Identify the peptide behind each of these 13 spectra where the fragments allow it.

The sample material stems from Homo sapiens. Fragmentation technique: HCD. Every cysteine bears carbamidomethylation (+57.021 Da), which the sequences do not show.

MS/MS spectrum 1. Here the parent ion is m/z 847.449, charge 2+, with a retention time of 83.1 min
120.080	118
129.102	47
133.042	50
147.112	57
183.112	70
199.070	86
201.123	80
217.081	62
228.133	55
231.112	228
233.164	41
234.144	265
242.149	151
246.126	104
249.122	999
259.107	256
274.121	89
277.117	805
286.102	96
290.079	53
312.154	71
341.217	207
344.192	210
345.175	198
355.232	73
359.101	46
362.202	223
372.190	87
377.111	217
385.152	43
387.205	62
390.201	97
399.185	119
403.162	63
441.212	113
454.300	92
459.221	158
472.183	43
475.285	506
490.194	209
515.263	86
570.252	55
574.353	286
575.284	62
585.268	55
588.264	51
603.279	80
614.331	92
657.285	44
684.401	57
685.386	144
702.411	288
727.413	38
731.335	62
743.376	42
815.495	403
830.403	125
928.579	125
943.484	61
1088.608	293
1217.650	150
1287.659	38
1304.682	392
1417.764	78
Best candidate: EFISECIIQVLQSK
How sure: very strong
Formula: C75H124N18O24S
Calculated mass: 1692.8757 Da
Species: Homo sapiens
Assigned peaks: immonium F at 120.08, y(1)-H2O at 129.10, immonium C(cam) at 133.04, y(1) at 147.11, internal IS-H2O at 183.11, internal SE-H2O at 199.07, internal IS at 201.12, internal SE at 217.08, internal QV at 228.13, y(2) at 234.14, internal IQ at 242.15, internal CI-CO at 246.13, a(2) at 249.12, b(2)-H2O at 259.11, internal CI at 274.12, b(2) at 277.12, internal EC at 290.08, internal IQV at 341.22, y(3)-H2O at 344.19, y(3)-NH3 at 345.18, internal IIQ at 355.23, internal SEC-H2O at 359.10, y(3) at 362.20, b(3)-H2O at 372.19, internal SEC at 377.11, internal ECI-H2O at 385.15, internal CII at 387.21, b(3) at 390.20, internal ECI at 403.16, internal IIQV at 454.30, b(4)-H2O at 459.22, y(4) at 475.29, internal ISEC at 490.19, internal CIIQ at 515.26, y(5) at 574.35, b(5)-H2O at 588.26, y(6)-H2O at 684.40, y(6)-NH3 at 685.39, y(6) at 702.41, y(7) at 815.50, y(8) at 928.58, y(9) at 1088.61, y(10) at 1217.65, y(11)-NH3 at 1287.66, y(11) at 1304.68, y(12) at 1417.76

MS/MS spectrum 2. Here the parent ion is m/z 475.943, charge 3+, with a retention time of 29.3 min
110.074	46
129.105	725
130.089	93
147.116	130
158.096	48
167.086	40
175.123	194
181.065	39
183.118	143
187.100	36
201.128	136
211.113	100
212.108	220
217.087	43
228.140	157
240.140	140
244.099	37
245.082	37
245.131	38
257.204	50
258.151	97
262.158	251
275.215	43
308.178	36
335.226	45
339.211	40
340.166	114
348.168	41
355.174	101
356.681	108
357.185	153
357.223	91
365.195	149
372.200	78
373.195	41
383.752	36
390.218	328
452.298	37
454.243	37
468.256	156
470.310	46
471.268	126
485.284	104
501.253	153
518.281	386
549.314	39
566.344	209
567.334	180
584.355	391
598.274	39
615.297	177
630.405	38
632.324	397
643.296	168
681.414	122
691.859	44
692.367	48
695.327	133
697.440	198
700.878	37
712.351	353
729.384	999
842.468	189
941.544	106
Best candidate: [Carbamyl]-ISLKVIPNQQSR
How sure: weak
Assigned peaks: y(3)-H2O at 372.20, y(8)++ at 471.27, y(6)-NH3 at 712.35

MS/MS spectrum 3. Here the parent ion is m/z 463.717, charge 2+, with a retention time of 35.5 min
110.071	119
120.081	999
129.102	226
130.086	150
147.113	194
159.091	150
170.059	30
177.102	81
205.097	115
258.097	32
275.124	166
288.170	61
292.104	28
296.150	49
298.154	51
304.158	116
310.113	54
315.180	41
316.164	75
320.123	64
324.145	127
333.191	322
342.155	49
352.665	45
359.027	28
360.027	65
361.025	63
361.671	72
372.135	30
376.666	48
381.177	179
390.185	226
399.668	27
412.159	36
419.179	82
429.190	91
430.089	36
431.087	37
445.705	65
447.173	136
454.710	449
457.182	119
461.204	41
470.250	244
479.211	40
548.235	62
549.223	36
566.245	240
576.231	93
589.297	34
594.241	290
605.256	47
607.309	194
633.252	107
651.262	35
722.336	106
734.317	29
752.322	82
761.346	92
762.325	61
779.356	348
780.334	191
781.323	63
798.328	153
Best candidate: FGDHHWK
How sure: very strong
Formula: C44H55N13O10
Calculated mass: 925.4195 Da
Species: Homo sapiens
Assigned peaks: immonium H at 110.07, immonium F at 120.08, y(1)-H2O at 129.10, y(1)-NH3 at 130.09, y(1) at 147.11, immonium W at 159.09, a(2) at 177.10, b(2) at 205.10, internal HH at 275.12, internal HW-CO at 296.15, y(4)++ at 304.16, internal GDH at 310.11, y(2)-H2O at 315.18, y(2)-NH3 at 316.16, b(3) at 320.12, internal HW at 324.15, y(2) at 333.19, y(5)-H2O++ at 352.67, y(5)++ at 361.67, y(6)-H2O++ at 381.18, y(6)++ at 390.19, a(4) at 429.19, internal GDHH at 447.17, precursor-H2O++ at 454.71, b(4) at 457.18, internal HHW at 461.20, y(3) at 470.25, a(5) at 566.25, b(5)-H2O at 576.23, y(4)-H2O at 589.30, b(5) at 594.24, y(4) at 607.31, y(5) at 722.34, y(6)-H2O at 761.35, y(6) at 779.36

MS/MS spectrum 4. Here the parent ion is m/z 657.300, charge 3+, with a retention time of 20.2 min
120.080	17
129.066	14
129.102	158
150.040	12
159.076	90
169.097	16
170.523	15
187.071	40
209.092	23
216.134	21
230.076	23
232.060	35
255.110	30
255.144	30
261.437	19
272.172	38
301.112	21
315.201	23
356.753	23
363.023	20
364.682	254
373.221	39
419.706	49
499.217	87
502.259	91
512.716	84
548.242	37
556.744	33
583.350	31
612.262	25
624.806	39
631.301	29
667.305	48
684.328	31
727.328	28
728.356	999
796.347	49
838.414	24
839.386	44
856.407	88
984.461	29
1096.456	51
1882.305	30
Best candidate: QGSKDPAEGDGAQPEETPR via the M+1 peak
How sure: strong
Formula: C79H125N25O34
Calculated mass: 1967.8821 Da
Species: Homo sapiens
Assigned peaks: internal GA at 129.07, internal EG-CO at 159.08, internal PA at 169.10, internal EG at 187.07, internal SK at 216.13, internal GDG at 230.08, b(3)-H2O at 255.11, y(2)-NH3 at 255.14, y(2) at 272.17, internal GDGA at 301.11, y(6)++ at 364.68, y(3) at 373.22, y(7)-H2O++ at 419.71, b(5)-NH3 at 499.22, y(4) at 502.26, b(11)-H2O++ at 512.72, b(12)-H2O++ at 548.24, b(13)-H2O++ at 612.26, y(5) at 631.30, b(7)-NH3 at 667.31, b(7) at 684.33, y(14)++ at 727.33, y(6) at 728.36, b(8)-NH3 at 796.35, y(7)-H2O at 838.41, y(7)-NH3 at 839.39, y(7) at 856.41, y(9) at 984.46, b(12)-NH3 at 1096.46

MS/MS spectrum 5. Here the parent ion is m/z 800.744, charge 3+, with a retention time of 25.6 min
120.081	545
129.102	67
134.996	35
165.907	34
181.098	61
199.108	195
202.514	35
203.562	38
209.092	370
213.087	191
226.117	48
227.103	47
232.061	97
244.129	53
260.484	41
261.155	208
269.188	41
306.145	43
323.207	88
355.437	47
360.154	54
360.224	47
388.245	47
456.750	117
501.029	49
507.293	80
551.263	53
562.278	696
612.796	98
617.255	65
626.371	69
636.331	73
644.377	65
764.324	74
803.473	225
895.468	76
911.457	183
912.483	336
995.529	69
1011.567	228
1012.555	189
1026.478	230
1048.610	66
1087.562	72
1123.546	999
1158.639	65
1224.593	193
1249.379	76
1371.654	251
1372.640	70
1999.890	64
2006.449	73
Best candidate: EPPPKLPNGVFTPDFQEFVNK
How sure: very strong
Formula: C113H166N26O32
Calculated mass: 2399.2161 Da
Species: Homo sapiens
Assigned peaks: immonium F at 120.08, y(1)-H2O at 129.10, a(2) at 199.11, b(2)-H2O at 209.09, internal PD at 213.09, b(2) at 227.10, y(2)-NH3 at 244.13, y(2) at 261.16, b(3)-H2O at 306.15, internal PPK at 323.21, internal PDF at 360.15, y(3) at 360.22, b(9)-H2O++ at 456.75, y(4) at 507.29, y(9)++ at 562.28, y(10)++ at 612.80, internal PDFQE at 617.26, y(5) at 636.33, b(6)-H2O at 644.38, internal PDFQEF at 764.32, y(7) at 911.46, b(9)-H2O at 912.48, b(10)-H2O at 1011.57, b(10)-NH3 at 1012.56, y(8) at 1026.48, y(19)++ at 1087.56, y(9) at 1123.55, b(11)-H2O at 1158.64, y(10) at 1224.59, y(11) at 1371.65

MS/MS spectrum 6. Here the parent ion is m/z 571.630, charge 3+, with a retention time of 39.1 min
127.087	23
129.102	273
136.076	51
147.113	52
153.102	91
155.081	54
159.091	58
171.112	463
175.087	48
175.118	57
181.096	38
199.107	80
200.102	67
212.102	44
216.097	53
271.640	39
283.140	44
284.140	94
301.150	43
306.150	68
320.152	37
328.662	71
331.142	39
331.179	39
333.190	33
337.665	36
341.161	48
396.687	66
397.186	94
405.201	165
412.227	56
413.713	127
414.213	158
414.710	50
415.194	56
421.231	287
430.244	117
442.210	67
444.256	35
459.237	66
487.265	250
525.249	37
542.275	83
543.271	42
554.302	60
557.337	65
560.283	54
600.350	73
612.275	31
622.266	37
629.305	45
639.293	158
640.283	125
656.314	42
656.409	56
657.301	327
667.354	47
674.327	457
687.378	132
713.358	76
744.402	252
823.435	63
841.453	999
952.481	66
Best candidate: KMAQTNPTPGSLGPWK
How sure: very strong
Formula: C76H121N21O22S
Calculated mass: 1711.8716 Da
Species: Homo sapiens
Assigned peaks: internal PG-CO at 127.09, y(1)-H2O at 129.10, y(1) at 147.11, internal PG at 155.08, immonium W at 159.09, internal LG at 171.11, internal PT-H2O at 181.10, internal PT at 199.11, internal AQ at 200.10, internal NP at 212.10, internal TN at 216.10, b(5)-H2O++ at 271.64, internal AQT-H2O at 283.14, internal PW at 284.14, internal AQT at 301.15, b(6)-H2O++ at 328.66, internal MAQ at 331.14, b(3) at 331.18, y(2) at 333.19, b(6)++ at 337.67, internal GPW at 341.16, y(8)-H2O++ at 412.23, internal AQTN at 415.19, y(8)++ at 421.23, y(3) at 430.24, b(4)-NH3 at 442.21, b(4) at 459.24, y(4) at 487.27, b(5)-H2O at 542.28, b(5) at 560.28, y(5) at 600.35, b(6)-H2O at 656.31, b(6)-NH3 at 657.30, b(6) at 674.33, y(6) at 687.38, y(7) at 744.40, y(8) at 841.45

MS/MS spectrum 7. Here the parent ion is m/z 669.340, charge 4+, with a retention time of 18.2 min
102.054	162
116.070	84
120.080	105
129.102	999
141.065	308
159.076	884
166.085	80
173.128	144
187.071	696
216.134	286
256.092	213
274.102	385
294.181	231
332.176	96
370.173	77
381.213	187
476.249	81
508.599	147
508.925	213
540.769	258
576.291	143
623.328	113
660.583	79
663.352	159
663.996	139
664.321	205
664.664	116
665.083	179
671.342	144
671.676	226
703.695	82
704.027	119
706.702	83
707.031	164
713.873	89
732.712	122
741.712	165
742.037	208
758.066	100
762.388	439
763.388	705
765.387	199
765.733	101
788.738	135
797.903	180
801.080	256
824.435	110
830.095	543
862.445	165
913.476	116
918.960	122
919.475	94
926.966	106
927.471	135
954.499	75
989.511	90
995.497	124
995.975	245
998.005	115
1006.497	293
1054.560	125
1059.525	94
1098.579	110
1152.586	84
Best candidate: GESLGIKHEEAPGHRPTTNPNASKF
How sure: very strong
Formula: C115H180N36O38
Calculated mass: 2673.3259 Da
Species: Homo sapiens
Assigned peaks: immonium E at 102.05, immonium F at 120.08, a(2) at 159.08, y(1) at 166.09, b(2) at 187.07, internal SK at 216.13, b(3)-H2O at 256.09, b(3) at 274.10, y(2) at 294.18, y(6)++ at 332.18, internal PNAS at 370.17, y(3) at 381.21, b(9)++ at 476.25, y(14)+++ at 508.60, b(10)++ at 540.77, b(11)++ at 576.29, y(6) at 663.35, y(18)+++ at 664.00, precursor-NH3++++ at 665.08, b(19)+++ at 671.34, b(19)+++ isotope at 671.68, b(20)+++ at 703.70, b(20)+++ isotope at 704.03, y(13)++ at 713.87, b(21)+++ at 741.71, y(14)++ at 762.39, y(21)+++ at 763.39, b(22)+++ at 765.39, y(15)++ at 797.90, y(22)+++ at 801.08, y(23)+++ at 830.10, y(16)++ at 862.45, y(17)++ at 926.97, y(17)++ isotope at 927.47, y(18)++ at 995.50, b(19)-NH3++ at 998.01, b(19)++ at 1006.50, y(19)++ at 1059.53

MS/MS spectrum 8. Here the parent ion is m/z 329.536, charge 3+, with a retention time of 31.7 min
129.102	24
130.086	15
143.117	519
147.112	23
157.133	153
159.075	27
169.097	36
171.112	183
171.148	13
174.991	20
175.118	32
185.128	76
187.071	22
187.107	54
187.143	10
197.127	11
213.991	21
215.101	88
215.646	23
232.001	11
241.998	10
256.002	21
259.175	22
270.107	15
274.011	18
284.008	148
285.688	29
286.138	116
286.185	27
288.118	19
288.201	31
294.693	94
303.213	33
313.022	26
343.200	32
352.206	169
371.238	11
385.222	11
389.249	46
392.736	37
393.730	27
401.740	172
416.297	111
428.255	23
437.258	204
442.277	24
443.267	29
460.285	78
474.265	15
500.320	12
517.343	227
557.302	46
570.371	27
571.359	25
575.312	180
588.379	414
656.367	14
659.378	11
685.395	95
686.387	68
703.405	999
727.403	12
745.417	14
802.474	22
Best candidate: IAVDATLRK
How sure: very strong
Formula: C43H79N13O13
Calculated mass: 985.5920 Da
Species: Homo sapiens
Assigned peaks: y(1)-H2O at 129.10, y(1)-NH3 at 130.09, internal AV-CO at 143.12, y(1) at 147.11, a(2) at 157.13, internal DA-CO at 159.08, internal AV at 171.11, b(2) at 185.13, internal DA at 187.07, internal VD-CO at 187.11, internal VD at 215.10, y(4)++ at 259.18, internal DAT-H2O at 270.11, y(5)-H2O++ at 285.69, internal AVD at 286.14, y(2)-NH3 at 286.19, internal DAT at 288.12, y(5)++ at 294.69, y(2) at 303.21, y(6)-H2O++ at 343.20, y(6)++ at 352.21, internal TLR at 371.24, y(7)-H2O++ at 392.74, y(7)++ at 401.74, y(3) at 416.30, y(8)-H2O++ at 428.26, y(8)++ at 437.26, internal ATLR at 442.28, y(4)-NH3 at 500.32, y(4) at 517.34, y(5)-H2O at 570.37, y(5) at 588.38, y(6)-H2O at 685.40, y(6) at 703.41, y(7) at 802.47

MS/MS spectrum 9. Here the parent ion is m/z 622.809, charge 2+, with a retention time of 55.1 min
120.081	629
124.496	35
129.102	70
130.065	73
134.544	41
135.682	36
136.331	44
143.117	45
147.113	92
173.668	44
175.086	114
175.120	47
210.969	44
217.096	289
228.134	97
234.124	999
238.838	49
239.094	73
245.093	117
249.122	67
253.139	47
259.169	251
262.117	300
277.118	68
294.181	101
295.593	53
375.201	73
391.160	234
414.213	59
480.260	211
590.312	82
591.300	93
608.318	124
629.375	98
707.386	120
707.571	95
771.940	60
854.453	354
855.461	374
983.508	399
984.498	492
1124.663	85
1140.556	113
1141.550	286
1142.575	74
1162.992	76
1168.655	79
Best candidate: NFEFVQWFK
How sure: very strong
Formula: C63H81N13O14
Calculated mass: 1243.6026 Da
Species: Homo sapiens
Assigned peaks: immonium F at 120.08, y(1)-H2O at 129.10, y(1) at 147.11, internal VQ at 228.13, a(2) at 234.12, b(2)-NH3 at 245.09, internal FE-CO at 249.12, b(2) at 262.12, internal FE at 277.12, y(2) at 294.18, internal FVQ at 375.20, b(3) at 391.16, internal VQW at 414.21, y(3) at 480.26, y(4) at 608.32, y(5) at 707.39, y(6) at 854.45, y(6) isotope at 855.46

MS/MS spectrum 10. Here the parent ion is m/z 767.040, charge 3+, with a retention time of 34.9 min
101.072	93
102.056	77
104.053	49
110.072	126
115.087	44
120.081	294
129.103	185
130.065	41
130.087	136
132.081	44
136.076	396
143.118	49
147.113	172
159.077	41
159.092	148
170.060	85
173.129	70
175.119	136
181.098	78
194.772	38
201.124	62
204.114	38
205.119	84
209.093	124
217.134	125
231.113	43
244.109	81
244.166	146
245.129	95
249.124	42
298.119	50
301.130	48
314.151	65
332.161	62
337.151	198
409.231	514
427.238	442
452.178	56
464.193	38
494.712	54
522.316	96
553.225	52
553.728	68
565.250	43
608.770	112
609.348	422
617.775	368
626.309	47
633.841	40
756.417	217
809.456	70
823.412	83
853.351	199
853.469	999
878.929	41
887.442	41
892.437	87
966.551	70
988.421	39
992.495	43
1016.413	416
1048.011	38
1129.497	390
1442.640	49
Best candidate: [Acetyl]-TREPQDTYHYLPFSLPHR
How sure: strong
Formula: C105H151N29O30
Calculated mass: 2298.1182 Da
Species: Homo sapiens
Assigned peaks: immonium Q at 101.07, immonium E at 102.06, immonium H at 110.07, immonium F at 120.08, immonium Y at 136.08, internal SL-CO at 173.13, y(1) at 175.12, internal SL at 201.12, y(3)++ at 205.12, internal PF-CO at 217.13, internal PF at 245.13, internal YH at 301.13, internal PFS-H2O at 314.15, internal PFS at 332.16, y(3) at 409.23, y(7)++ at 427.24, internal YHY at 464.19, y(4) at 522.32, y(5) at 609.35, y(10)++ at 633.84, y(6) at 756.42, y(13)++ at 823.41, y(7) at 853.47, y(14)-NH3++ at 878.93, y(14)++ at 887.44, y(8) at 966.55

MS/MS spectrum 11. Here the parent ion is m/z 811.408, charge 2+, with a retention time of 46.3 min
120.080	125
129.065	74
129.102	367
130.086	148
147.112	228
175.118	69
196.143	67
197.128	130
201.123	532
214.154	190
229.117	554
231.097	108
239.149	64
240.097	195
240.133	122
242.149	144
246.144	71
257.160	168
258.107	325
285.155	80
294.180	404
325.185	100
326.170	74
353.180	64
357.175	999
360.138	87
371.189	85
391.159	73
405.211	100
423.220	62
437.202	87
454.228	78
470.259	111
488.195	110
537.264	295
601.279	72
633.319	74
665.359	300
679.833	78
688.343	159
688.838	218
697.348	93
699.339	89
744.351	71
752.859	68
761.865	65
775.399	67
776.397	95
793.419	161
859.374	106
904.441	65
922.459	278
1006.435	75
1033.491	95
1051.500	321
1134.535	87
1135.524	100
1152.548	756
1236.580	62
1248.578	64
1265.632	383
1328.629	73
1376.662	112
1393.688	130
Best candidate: VEQLTEEQKNEFK
How sure: very strong
Formula: C70H112N18O26
Calculated mass: 1620.7995 Da
Species: Homo sapiens
Assigned peaks: immonium F at 120.08, y(1)-H2O at 129.10, y(1)-NH3 at 130.09, y(1) at 147.11, a(2) at 201.12, internal QL-CO at 214.15, b(2) at 229.12, internal TE at 231.10, internal EQ-H2O at 240.10, internal QL at 242.15, internal QK at 257.16, internal EQ at 258.11, y(2) at 294.18, internal EQL-H2O at 353.18, b(3) at 357.18, internal TEE at 360.14, internal EQL at 371.19, internal NEF at 391.16, y(3)-H2O at 405.21, y(3) at 423.22, b(4) at 470.26, internal TEEQ at 488.20, y(4) at 537.26, y(10)++ at 633.32, y(5) at 665.36, y(11)-H2O++ at 688.34, y(11)-NH3++ at 688.84, y(11)++ at 697.35, y(12)-H2O++ at 752.86, y(12)++ at 761.87, y(6)-H2O at 775.40, y(6)-NH3 at 776.40, y(6) at 793.42, y(7)-H2O at 904.44, y(7) at 922.46, y(8)-H2O at 1033.49, y(8) at 1051.50, y(9)-H2O at 1134.54, y(9)-NH3 at 1135.52, y(9) at 1152.55, y(10) at 1265.63, b(11) at 1328.63, y(11)-NH3 at 1376.66, y(11) at 1393.69

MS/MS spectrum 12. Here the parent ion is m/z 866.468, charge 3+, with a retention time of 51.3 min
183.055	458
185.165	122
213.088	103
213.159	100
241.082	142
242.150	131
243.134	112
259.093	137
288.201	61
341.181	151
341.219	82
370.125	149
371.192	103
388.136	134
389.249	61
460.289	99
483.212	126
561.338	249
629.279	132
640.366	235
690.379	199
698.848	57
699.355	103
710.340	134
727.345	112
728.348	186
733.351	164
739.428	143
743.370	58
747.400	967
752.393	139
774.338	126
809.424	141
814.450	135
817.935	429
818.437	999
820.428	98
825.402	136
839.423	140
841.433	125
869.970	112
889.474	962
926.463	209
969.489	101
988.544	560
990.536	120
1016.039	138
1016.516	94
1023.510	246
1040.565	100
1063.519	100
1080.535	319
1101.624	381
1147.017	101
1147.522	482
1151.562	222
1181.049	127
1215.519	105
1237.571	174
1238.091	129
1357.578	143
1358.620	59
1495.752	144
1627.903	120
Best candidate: EEELQVIQPDKSVLVAAGETATLR via the M+1 peak
How sure: strong
Formula: C112H190N30O40
Calculated mass: 2595.3756 Da
Species: Homo sapiens
Assigned peaks: internal VI-CO at 185.17, internal PD at 213.09, internal VI at 213.16, b(2)-H2O at 241.08, internal LQ at 242.15, internal EL at 243.13, b(2) at 259.09, y(2) at 288.20, internal PDK at 341.18, internal LQV at 341.22, b(3)-H2O at 370.13, internal ELQ at 371.19, b(3) at 388.14, y(3) at 389.25, y(4) at 460.29, b(4)-H2O at 483.21, y(5) at 561.34, b(5) at 629.28, internal PDKSVL at 640.37, y(6) at 690.38, b(12)++ at 698.85, b(12)++ isotope at 699.36, b(6)-H2O at 710.34, b(6) at 728.35, y(7) at 747.40, y(16)++ at 814.45, y(8) at 818.44, b(7) at 841.43, y(17)-NH3++ at 869.97, y(9) at 889.47, b(8) at 969.49, y(10) at 988.54, y(11) at 1101.62, b(13) at 1495.75, y(16) at 1627.90

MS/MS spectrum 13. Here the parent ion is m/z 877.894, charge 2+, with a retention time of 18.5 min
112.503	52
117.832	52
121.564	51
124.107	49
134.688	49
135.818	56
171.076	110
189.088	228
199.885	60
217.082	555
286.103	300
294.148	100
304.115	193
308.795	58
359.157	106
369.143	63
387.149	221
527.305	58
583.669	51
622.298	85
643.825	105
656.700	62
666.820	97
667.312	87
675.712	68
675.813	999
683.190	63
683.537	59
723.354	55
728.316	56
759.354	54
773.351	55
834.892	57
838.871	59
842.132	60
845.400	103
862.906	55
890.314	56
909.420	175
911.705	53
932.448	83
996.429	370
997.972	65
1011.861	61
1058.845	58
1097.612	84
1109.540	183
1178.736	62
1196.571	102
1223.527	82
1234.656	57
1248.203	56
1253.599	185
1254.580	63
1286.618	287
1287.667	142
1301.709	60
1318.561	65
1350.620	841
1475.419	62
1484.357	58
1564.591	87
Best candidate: SESTPGSLSGTEQAEM[Oxidation]K
How sure: strong
Formula: C69H115N19O32S
Calculated mass: 1753.7676 Da
Species: Homo sapiens
Assigned peaks: a(2) at 189.09, b(2) at 217.08, b(3)-H2O at 286.10, y(2) at 294.15, b(3) at 304.12, internal TEQ at 359.16, b(4)-H2O at 387.15, y(13)++ at 675.81, b(8) at 759.35, y(8)-CH4SO at 845.40, y(9) at 996.43, y(13)-CH4SO at 1286.62, y(13) at 1350.62